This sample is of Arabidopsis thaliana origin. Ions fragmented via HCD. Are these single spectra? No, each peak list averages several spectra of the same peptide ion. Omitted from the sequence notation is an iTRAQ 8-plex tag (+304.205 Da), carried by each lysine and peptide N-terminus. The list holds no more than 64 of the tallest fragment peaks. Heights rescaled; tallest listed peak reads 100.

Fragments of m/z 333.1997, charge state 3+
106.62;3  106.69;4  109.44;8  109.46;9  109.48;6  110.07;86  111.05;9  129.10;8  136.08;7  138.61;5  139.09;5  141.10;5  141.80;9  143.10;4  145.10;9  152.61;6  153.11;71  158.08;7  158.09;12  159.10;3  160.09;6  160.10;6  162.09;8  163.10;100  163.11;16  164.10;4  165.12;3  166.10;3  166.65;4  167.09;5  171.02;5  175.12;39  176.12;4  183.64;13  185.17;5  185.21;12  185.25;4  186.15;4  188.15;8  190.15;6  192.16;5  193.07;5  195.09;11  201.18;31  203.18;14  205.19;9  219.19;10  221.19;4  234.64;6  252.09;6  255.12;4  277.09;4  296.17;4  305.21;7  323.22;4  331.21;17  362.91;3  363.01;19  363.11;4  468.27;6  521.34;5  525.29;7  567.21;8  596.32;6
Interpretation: PAGHGVR
Confidence in the match: very high
Calculated mass: 996.5772 Da | Bond coverage: 5 of 6 | Order not shown by the fragments: G5-V6
Peaks accounted for:
106.62;3[unknown]  106.69;4[unknown]  109.44;8[unknown]  109.46;9[unknown]  109.48;6[unknown]  110.07;86[H immonium]  111.05;9[unknown]  129.10;8[unknown]  136.08;7[unknown]  138.61;5[unknown]  139.09;5[unknown]  141.10;5[unknown]  141.80;9[unknown]  143.10;4[unknown]  145.10;9[unknown]  152.61;6[unknown]  153.11;71[unknown]  158.08;7[unknown]  158.09;12[y1-NH3]  159.10;3[unknown]  160.09;6[unknown]  160.10;6[unknown]  162.09;8[unknown]  163.10;100[unknown]  163.11;16[unknown]  164.10;4[unknown]  165.12;3[unknown]  166.10;3[y3^2+]  166.65;4[unknown]  167.09;5[unknown]  171.02;5[unknown]  175.12;39[y1]  176.12;4[unknown]  183.64;13[unknown]  185.17;5[unknown]  185.21;12[unknown]  185.25;4[unknown]  186.15;4[unknown]  188.15;8[unknown]  190.15;6[unknown]  192.16;5[unknown]  193.07;5[unknown]  195.09;11[unknown]  201.18;31[unknown]  203.18;14[unknown]  205.19;9[unknown]  219.19;10[unknown]  221.19;4[unknown]  234.64;6[y4^2+]  252.09;6[unknown]  255.12;4[unknown]  277.09;4[unknown]  296.17;4[unknown]  305.21;7[whole tag]  323.22;4[unknown]  331.21;17[y3]  362.91;3[unknown]  363.01;19[unknown]  363.11;4[unknown]  468.27;6[y4]  521.34;5[unknown]  525.29;7[y5]  567.21;8[unknown]  596.32;6[y6]